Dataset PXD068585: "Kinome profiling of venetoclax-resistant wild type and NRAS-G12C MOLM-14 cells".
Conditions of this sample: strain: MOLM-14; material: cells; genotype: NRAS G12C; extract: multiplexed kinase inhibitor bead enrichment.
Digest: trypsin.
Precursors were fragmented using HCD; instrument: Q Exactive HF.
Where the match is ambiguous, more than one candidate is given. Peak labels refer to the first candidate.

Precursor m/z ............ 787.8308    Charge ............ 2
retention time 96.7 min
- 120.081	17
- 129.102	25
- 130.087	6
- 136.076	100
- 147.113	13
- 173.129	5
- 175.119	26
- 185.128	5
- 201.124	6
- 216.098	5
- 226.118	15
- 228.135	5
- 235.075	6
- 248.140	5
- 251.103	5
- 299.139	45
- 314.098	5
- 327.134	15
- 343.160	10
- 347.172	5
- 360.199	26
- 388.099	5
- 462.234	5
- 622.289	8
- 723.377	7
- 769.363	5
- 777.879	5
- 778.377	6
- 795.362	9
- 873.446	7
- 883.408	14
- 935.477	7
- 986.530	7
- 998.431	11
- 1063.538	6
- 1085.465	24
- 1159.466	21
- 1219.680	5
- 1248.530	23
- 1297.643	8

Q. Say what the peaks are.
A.
120.08: immonium F
136.08: immonium Y
175.12: y1
251.10: YS internal
299.14: a2
327.13: b2
360.20: y3
622.29: y5
769.36: y6
883.41: y7
998.43: y8
1085.47: y9
1248.53: y10

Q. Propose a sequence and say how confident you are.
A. YYYSDNFFDGQR
Estimated probability: 99%

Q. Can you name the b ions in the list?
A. b2.